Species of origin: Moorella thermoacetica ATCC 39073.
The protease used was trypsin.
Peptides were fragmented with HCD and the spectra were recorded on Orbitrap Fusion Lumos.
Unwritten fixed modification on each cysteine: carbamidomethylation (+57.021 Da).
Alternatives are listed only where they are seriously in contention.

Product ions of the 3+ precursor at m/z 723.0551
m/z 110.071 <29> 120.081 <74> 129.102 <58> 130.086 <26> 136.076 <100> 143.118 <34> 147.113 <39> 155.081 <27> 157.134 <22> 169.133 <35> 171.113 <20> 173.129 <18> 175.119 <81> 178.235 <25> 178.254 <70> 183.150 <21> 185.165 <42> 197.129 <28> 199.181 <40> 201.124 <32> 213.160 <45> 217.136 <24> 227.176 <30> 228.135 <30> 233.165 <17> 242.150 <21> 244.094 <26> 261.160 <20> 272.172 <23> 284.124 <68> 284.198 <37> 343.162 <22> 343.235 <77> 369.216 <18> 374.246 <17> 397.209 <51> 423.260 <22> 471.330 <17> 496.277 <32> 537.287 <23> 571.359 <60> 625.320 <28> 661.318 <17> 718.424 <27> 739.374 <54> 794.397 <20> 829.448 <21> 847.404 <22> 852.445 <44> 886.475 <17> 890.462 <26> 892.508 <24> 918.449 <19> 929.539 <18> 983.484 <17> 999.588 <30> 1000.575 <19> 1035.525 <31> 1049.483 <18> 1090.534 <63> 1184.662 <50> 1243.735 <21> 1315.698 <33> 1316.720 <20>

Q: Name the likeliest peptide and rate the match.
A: PGEIVENIMGQAENTLKPVK [99%]

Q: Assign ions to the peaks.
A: 129.102 -> y1-H2O, 130.086 -> y1-NH3, 147.113 -> y1, 155.081 -> b2, 284.124 -> b3, 284.198 -> y5-NH3 2+, 343.162 -> int. VEN, 343.235 -> y3, 369.216 -> a4, 397.209 -> b4, 471.330 -> y4, 496.277 -> b5, 625.320 -> b6, 852.445 -> b8, 983.484 -> b9, 999.588 -> y9, 1184.662 -> y11, 1315.698 -> y12

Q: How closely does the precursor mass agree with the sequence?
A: m/z (calc) = 723.0524; error = +3.7 ppm.

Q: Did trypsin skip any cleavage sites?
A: It has none.

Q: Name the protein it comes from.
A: Copper amine oxidase-like protein (Moth_1228, Q2RJ47), residues 248 to 267; the same sequence is also encoded elsewhere (other genes: 1).

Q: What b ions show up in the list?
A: b2, b3, b4, b5, b6, b8 and b9.